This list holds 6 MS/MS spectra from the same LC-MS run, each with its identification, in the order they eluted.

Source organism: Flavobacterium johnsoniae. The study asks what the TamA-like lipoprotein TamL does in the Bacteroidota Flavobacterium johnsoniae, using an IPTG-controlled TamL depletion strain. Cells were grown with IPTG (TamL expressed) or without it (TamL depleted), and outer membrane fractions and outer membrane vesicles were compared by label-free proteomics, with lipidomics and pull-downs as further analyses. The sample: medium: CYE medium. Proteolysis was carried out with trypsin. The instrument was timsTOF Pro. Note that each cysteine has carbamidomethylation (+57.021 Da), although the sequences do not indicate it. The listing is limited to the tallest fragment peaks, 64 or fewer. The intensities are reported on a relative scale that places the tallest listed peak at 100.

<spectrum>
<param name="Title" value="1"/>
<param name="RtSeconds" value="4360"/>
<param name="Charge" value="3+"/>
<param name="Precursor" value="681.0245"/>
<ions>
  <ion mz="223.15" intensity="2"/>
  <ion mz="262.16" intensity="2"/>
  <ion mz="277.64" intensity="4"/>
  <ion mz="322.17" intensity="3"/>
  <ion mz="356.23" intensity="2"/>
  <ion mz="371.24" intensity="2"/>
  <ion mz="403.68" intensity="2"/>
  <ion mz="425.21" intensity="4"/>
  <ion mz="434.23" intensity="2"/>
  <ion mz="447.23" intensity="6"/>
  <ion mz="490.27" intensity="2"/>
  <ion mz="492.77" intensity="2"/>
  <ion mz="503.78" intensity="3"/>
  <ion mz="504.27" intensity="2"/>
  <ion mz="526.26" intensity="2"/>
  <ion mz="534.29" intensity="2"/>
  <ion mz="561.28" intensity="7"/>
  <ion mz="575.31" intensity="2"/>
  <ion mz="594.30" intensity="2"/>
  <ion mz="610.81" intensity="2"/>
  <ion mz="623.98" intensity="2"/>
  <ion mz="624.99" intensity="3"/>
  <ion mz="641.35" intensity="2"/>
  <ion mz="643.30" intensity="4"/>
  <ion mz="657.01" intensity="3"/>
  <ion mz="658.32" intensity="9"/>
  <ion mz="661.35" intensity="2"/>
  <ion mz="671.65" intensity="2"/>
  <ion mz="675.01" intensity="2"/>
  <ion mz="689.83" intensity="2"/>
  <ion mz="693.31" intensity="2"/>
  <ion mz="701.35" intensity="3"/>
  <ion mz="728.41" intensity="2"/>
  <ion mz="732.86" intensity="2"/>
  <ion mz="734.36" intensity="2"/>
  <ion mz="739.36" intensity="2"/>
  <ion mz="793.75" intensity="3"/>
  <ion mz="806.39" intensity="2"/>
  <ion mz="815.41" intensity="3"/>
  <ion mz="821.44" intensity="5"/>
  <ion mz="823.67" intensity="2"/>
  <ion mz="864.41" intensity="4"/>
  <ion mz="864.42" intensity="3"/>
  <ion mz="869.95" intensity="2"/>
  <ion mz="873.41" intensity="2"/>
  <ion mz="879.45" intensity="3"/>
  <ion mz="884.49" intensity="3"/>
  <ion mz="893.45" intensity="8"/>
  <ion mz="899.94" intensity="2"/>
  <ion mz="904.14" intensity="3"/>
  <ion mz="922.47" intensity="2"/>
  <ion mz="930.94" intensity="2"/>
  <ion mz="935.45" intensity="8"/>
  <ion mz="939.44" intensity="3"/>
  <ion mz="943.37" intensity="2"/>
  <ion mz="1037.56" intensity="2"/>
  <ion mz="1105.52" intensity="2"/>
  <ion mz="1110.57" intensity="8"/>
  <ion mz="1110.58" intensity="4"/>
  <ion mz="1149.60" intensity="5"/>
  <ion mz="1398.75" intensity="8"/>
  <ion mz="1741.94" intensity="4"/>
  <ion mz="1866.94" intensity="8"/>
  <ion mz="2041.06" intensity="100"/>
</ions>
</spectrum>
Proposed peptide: GVQKDDLHIDVEDFIAVK [0.90]
Formula: C91H145N23O30
Calculated mass: 2040.0528 Da
Mass error: -0.5 ppm
Protein's organism: Flavobacterium johnsoniae
Measured neutral mass: 2040.052 Da
Peak annotations: 821.44 -> y7, 1398.75 -> y12, 643.30 -> b6, 893.45 -> b8, 447.23 -> b8++, 503.78 -> b9++, 561.28 -> b10++, 610.81 -> b11++, 732.86 -> b13++, 806.39 -> b14++, 869.95 -> y15-H2O++, 1866.94 -> y16-H2O, 739.36 -> b7-NH3, 675.01 -> prec-H2O+++, 2041.06 -> prec

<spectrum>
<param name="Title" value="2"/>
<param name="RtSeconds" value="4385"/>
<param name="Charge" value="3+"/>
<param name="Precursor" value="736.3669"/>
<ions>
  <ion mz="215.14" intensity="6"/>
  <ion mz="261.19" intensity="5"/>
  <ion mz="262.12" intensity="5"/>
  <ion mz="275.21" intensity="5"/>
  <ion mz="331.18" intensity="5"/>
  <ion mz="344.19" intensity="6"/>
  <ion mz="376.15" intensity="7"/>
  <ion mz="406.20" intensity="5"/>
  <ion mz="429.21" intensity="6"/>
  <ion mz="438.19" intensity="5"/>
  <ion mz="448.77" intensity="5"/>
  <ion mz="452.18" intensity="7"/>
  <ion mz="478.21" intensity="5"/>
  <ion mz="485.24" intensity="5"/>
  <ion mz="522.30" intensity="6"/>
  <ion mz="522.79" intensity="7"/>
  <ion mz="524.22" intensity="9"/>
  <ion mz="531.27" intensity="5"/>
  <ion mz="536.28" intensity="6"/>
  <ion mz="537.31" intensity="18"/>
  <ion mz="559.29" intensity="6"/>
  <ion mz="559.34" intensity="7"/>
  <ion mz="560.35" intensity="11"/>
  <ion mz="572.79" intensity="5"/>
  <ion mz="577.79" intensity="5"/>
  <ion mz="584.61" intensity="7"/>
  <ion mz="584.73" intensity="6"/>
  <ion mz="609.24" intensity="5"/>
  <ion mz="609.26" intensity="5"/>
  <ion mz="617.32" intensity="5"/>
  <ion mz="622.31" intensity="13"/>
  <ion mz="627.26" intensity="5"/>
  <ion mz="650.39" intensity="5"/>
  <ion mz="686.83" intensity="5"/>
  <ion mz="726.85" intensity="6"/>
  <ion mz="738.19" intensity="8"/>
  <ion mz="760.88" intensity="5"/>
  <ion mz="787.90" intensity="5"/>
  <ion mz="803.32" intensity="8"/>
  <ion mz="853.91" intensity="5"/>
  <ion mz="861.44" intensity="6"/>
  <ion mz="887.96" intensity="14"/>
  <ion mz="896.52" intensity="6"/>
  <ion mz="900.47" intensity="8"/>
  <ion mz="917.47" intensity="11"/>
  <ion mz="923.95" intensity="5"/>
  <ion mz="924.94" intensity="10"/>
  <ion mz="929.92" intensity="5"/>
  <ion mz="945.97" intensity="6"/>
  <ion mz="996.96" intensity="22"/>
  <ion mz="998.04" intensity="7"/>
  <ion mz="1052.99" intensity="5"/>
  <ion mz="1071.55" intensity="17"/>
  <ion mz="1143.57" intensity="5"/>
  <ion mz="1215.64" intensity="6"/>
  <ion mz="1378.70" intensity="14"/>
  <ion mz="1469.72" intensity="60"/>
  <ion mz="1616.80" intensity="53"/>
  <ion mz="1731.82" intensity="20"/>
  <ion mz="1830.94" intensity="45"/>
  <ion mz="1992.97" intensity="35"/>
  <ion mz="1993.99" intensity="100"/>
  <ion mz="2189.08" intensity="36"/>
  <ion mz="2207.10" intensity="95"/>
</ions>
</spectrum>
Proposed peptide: LTFNDFPETAGNYSIFDKK [0.90]
Formula: C102H147N23O32
Calculated mass: 2206.0582 Da
Mass error: +9.3 ppm
Protein's organism: Flavobacterium johnsoniae
Measured neutral mass: 2206.079 Da
Peak annotations: 275.21 -> y2, 537.31 -> y4, 650.39 -> y5, 900.47 -> y7, 1071.55 -> y9, 536.28 -> y9++, 622.31 -> y11++, 686.83 -> y12++, 1469.72 -> y13, 1616.80 -> y14, 1731.82 -> y15, 1992.97 -> y17, 996.96 -> y17++, 215.14 -> b2, 726.85 -> y13-NH3++, 344.19 -> b3-H2O, 524.22 -> int FNDF

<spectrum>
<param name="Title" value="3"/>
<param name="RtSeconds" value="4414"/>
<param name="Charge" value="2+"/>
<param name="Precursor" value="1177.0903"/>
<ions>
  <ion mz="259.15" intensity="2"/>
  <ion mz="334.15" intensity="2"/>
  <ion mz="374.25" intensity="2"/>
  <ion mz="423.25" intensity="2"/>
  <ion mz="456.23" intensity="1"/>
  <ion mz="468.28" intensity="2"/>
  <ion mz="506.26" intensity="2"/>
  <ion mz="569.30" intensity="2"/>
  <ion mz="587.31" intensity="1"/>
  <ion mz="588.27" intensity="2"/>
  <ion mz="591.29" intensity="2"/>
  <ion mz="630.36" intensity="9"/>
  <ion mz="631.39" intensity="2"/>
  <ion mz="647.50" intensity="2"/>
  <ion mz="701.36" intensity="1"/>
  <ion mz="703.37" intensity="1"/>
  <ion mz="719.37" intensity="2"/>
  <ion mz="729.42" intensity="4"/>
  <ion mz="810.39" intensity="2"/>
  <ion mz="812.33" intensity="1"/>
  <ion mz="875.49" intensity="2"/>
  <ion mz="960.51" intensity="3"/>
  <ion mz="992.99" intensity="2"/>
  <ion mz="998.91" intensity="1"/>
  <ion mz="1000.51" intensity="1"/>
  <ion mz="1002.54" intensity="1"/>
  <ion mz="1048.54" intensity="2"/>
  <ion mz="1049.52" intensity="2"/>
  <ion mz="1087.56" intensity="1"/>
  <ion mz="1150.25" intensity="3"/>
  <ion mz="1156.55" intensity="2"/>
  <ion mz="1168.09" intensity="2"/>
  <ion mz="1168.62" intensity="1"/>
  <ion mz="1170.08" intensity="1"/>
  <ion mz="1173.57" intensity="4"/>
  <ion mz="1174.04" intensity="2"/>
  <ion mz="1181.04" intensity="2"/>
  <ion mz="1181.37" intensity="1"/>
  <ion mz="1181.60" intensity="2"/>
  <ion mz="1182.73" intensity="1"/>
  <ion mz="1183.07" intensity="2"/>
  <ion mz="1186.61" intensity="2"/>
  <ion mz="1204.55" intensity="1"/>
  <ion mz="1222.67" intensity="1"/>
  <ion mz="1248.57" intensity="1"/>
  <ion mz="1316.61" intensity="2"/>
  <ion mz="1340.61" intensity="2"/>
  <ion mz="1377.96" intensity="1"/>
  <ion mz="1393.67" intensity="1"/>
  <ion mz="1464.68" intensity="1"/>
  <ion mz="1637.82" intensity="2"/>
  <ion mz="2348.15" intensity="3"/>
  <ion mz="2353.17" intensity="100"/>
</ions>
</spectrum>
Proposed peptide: ASVLSFNLQGYSNDQVGQALNK [0.90]
Formula: C102H161N29O35
Calculated mass: 2352.1710 Da
Mass error: -2.1 ppm
Measured neutral mass: 2352.166 Da
Peak annotations: 630.36 -> y6, 729.42 -> y7, 1393.67 -> y13, 719.37 -> b7, 960.51 -> b9, 1156.55 -> y11-NH3, 587.31 -> b6-H2O, 701.36 -> b7-H2O, 1000.51 -> b10-NH3, 1168.09 -> prec-H2O++, 2353.17 -> prec

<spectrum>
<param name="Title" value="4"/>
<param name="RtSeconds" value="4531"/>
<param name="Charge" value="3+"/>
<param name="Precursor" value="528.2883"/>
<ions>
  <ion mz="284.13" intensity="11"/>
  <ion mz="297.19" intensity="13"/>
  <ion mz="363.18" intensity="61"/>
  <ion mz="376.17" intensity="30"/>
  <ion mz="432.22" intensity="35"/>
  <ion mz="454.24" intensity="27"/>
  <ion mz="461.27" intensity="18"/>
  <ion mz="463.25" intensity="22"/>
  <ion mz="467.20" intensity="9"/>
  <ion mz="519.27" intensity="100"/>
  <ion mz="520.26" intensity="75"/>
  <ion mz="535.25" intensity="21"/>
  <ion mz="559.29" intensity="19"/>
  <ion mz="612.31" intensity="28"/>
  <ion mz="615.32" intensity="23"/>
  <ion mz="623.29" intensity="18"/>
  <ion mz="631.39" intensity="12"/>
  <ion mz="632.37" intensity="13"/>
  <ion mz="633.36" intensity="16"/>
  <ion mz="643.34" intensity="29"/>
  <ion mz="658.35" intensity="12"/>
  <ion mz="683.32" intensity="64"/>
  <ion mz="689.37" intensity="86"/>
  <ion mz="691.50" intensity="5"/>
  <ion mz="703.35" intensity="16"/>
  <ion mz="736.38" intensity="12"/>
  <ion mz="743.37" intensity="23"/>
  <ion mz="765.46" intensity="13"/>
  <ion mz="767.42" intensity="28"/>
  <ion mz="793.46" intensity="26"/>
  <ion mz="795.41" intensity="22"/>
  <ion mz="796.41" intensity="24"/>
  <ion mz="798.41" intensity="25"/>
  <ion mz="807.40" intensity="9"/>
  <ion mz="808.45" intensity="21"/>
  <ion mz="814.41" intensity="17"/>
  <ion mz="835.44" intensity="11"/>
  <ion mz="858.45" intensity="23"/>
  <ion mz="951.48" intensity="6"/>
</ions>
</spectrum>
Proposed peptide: SKFDFGIVGLGVMGR [0.90]
Formula: C72H115N19O19S
Calculated mass: 1581.8337 Da
Mass error: +5.9 ppm
Protein's organism: Flavobacterium johnsoniae
Measured neutral mass: 1581.843 Da
Peak annotations: 363.18 -> y3, 519.27 -> y5, 632.37 -> y6, 689.37 -> y7, 795.41 -> b7, 951.48 -> b9

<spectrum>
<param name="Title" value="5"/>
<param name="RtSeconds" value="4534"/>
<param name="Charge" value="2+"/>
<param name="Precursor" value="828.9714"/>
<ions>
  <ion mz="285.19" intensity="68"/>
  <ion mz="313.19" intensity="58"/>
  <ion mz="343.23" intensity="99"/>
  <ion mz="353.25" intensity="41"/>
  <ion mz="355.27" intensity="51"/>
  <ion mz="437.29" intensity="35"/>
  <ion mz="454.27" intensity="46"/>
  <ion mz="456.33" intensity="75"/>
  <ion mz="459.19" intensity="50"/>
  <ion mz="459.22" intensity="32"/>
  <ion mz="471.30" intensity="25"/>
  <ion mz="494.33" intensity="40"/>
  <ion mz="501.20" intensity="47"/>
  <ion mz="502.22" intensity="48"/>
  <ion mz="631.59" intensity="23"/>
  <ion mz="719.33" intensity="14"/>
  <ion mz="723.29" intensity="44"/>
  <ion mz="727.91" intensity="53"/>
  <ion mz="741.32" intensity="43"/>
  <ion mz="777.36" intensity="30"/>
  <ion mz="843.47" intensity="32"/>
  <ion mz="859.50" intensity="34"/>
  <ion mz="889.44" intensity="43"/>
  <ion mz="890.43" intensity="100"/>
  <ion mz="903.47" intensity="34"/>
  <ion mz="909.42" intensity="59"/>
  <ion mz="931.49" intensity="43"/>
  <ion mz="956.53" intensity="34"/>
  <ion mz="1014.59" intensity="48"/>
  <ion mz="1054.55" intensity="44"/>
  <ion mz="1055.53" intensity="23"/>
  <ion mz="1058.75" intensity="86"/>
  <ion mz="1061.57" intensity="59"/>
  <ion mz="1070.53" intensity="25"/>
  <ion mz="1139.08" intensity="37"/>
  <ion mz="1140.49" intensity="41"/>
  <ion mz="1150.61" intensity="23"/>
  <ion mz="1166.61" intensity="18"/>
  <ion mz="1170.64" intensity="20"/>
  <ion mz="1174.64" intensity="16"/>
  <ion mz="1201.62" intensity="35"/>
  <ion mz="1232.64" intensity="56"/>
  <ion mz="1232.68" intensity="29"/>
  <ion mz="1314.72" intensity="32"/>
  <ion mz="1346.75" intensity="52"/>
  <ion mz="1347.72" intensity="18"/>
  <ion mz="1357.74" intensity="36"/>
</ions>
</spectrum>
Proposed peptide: GGVVIGISDQFQIPVK [0.90]
Formula: C76H125N19O22
Calculated mass: 1655.9247 Da
Mass error: +2.2 ppm
Protein's organism: Flavobacterium johnsoniae
Measured neutral mass: 1655.928 Da
Peak annotations: 343.23 -> y3, 456.33 -> y4, 859.50 -> y7, 1061.57 -> y9, 1174.64 -> y10, 313.19 -> b4, 1201.62 -> b12, 1314.72 -> b13, 956.53 -> y8-H2O, 1055.53 -> b11-H2O, 285.19 -> a4

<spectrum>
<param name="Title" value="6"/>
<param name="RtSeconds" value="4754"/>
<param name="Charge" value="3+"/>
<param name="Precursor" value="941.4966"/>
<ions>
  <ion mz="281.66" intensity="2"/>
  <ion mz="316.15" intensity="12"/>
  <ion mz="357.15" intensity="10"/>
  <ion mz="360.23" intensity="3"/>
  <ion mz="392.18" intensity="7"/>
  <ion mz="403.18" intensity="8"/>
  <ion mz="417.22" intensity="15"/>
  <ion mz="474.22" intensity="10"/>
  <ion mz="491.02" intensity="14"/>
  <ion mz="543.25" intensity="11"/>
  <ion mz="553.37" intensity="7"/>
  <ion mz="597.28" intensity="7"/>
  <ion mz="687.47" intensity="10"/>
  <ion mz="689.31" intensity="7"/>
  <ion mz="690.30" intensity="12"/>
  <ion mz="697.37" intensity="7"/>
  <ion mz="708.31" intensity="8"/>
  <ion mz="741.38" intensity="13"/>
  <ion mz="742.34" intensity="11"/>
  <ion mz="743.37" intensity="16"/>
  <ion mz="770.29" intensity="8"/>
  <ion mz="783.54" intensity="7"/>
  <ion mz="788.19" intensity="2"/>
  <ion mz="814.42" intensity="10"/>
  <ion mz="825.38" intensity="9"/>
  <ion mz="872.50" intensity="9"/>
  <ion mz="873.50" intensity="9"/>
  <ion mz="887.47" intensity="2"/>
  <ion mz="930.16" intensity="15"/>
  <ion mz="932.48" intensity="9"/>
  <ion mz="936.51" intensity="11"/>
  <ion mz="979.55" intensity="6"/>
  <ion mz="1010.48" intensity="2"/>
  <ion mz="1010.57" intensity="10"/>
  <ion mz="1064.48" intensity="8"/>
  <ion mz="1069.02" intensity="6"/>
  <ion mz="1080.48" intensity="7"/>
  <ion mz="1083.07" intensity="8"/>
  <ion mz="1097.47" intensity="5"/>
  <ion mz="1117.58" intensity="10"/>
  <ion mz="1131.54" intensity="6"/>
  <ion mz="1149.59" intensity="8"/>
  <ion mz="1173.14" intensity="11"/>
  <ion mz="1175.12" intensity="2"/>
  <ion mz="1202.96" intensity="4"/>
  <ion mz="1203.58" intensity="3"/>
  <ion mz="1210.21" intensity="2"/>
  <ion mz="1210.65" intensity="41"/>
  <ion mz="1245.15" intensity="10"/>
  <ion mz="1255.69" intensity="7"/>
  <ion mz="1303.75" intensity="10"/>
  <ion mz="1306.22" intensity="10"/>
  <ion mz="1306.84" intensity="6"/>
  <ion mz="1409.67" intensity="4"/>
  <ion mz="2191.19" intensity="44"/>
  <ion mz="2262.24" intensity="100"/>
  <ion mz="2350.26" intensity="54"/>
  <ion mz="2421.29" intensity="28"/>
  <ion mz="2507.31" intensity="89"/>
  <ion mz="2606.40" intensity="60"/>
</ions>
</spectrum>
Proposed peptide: SEVSASAGDYIFEPSKEEIVLTLIPK [0.90]
Formula: C128H204N28O43
Calculated mass: 2821.4637 Da
Mass error: +1.5 ppm
Protein's organism: Flavobacterium johnsoniae
Measured neutral mass: 2821.468 Da
Peak annotations: 783.54 -> y7, 2191.19 -> y19, 2262.24 -> y20, 1175.12 -> y21++, 1210.65 -> y22++, 2507.31 -> y23, 2606.40 -> y24, 316.15 -> b3, 403.18 -> b4, 474.22 -> b5, 689.31 -> b8, 1080.48 -> b11, 553.37 -> y5-H2O, 1245.15 -> y23-H2O++, 543.25 -> b6-H2O